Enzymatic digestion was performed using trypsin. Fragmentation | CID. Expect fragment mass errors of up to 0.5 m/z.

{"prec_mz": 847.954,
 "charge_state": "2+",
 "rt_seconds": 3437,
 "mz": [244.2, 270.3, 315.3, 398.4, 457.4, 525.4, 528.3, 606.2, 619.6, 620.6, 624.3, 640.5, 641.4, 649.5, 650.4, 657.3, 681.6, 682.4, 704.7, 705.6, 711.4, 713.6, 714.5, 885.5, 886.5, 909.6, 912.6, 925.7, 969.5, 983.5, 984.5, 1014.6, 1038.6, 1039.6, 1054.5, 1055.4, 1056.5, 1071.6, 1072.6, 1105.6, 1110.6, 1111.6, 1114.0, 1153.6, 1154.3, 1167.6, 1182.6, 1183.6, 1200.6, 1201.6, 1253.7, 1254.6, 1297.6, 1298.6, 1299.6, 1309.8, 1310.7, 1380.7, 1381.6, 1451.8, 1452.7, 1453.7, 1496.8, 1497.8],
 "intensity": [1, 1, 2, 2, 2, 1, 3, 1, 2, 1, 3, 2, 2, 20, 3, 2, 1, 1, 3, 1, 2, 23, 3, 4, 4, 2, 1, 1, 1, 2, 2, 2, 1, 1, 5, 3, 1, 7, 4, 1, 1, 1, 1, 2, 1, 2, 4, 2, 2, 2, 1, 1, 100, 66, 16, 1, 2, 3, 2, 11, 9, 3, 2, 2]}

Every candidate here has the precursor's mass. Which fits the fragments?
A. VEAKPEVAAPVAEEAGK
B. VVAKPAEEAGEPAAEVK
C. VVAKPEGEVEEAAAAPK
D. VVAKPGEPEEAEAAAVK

C.

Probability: 0.99
Assigned peaks: 244.2 y2+; 457.4 y5+; 528.3 y6+; 624.3 b6+; 649.5 y13++; 657.3 y7+; 713.6 y14++; 885.5 y9+; 1054.5 y11-NH3+; 1055.4 y11-NH3+ isotope; 1071.6 y11+; 1072.6 y11+ isotope; 1167.6 b11+; 1182.6 y12-H2O+; 1200.6 y12+; 1201.6 y12+ isotope; 1297.6 y13+; 1298.6 y13+ isotope; 1380.7 b14+; 1381.6 b14+ isotope; 1451.8 b15+; 1452.7 b15+ isotope; 1496.8 y15+; 1497.8 y15+ isotope